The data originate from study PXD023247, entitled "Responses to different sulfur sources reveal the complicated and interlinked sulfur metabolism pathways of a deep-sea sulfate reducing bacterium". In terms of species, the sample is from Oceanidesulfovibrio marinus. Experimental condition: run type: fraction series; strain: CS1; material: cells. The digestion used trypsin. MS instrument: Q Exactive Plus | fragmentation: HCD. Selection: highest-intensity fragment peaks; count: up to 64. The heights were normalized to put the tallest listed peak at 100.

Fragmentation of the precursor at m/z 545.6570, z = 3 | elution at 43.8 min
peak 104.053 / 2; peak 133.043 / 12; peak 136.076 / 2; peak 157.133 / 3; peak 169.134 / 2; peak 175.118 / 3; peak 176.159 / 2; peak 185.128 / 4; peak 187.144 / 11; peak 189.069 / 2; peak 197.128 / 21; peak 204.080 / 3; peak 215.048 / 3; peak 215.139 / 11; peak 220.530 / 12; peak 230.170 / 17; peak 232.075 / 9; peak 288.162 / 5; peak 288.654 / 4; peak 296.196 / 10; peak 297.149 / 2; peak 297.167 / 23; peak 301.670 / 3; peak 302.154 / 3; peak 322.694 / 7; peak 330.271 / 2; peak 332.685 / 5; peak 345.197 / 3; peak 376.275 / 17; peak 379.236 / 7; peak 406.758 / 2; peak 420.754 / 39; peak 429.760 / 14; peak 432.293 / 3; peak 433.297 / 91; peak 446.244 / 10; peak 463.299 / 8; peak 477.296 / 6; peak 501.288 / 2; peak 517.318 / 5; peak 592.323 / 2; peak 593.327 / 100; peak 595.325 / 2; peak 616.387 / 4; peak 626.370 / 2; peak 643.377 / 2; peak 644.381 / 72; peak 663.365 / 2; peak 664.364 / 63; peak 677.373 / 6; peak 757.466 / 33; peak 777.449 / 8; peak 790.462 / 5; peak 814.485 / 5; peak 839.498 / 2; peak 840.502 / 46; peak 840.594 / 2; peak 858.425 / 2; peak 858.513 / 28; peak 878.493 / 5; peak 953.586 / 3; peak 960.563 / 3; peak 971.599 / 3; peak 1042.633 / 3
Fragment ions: y3+ = 593.33 | y2+ = 433.30 | b4+ = 644.38 | y4+ = 664.36 | b6-H2O+ = 840.50 | b5+ = 757.47 | b6+ = 858.51 | y3++ = 297.17 | int. LT-H2O = 197.13 | y1+ = 376.28 | tag ion = 230.17 | immonium C(cam) = 133.04 | int. LT = 215.14 | int. LT-CO = 187.14 | b2+ = 446.24 | int. AC[+57.0215] = 232.08 | y5+ = 777.45 | y6+ = 878.49 | a3+ = 517.32 | y4++ = 332.69 | int. LA = 185.13 | y3-NH3++ = 288.65 | a4+ = 616.39 | int. LA-CO = 157.13 | b7-H2O+ = 953.59 | int. AC[+57.0215]-CO = 204.08 | b7+ = 971.60 | b8+ = 1042.63 | b1+ = 345.20 | b4-H2O+ = 626.37
Ranked matches:
#1 [+229.1629]-DTVVLTLAC[+57.0215]GK[+229.1629], near certain, 99%
Chemical formula: C66[13C]8H129N15[15N]2O21S
Mass error: +0.8 ppm
Explained intensity: 78%
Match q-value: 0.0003